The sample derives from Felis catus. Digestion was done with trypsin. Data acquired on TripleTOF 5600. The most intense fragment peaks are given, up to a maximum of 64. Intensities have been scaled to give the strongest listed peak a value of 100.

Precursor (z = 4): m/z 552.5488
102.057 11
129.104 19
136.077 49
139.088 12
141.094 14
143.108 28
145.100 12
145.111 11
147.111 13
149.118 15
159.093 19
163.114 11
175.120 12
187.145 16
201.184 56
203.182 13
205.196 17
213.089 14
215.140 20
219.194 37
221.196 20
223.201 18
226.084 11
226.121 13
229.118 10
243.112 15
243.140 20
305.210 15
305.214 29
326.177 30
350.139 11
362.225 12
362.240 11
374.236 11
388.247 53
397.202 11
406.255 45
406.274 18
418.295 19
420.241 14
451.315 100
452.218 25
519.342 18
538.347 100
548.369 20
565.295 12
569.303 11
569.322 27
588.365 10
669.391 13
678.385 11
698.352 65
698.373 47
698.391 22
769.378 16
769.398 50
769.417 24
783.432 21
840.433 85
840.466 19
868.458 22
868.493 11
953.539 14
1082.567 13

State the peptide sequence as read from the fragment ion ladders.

The 4+ precursor at m/z 552.5488 corresponds to a neutral mass of 2206.166 Da.

The y ions, taken from the C-terminus, build up from water plus a proton (19.018):
y1 451.315: +432.297 = K(+304.21)
y2 538.347: +87.032 = S
y3 669.391: +131.044 = M
y4 783.432: +114.041 = N
Delta (MH+ - last y): 1423.74 = a stretch of undetermined residues

In the b series, reading runs from the N-terminus and begins at a proton (1.007):
b1 406.255: +405.248 = T with the terminal +304.21
b2 569.322: +163.067 = Y
b3 698.373: +129.051 = E
b4 769.398: +71.025 = A
b5 840.433: +71.035 = A
b7 1082.567: +242.134 = a mass that would fit E + L/I

From b 1082.567, y 783.432 and the neutral mass: 342.18 = a mass that would fit R + W

Result: [+304.2054]-TYEAA[242.134 Da][342.18 Da]NMSK[+304.2054], incomplete where a mass is shown.

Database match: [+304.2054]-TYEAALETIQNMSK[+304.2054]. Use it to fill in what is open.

The gap of 242.134 is LE, calculated 242.127.
The gap of 342.18 is TIQ, calculated 342.190.
Whole peptide: calculated 2206.176 Da, measured 2206.166.

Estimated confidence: 0.99
Peak annotations: imm. Y at 136.077, cleaved tag at 305.210, b1 at 406.255, y1 at 451.315, y2 at 538.347, b2 at 569.322, y3 at 669.391, b3 at 698.373, b4 at 769.398, y4 at 783.432, b5 at 840.433, b6 at 953.539, b7 at 1082.567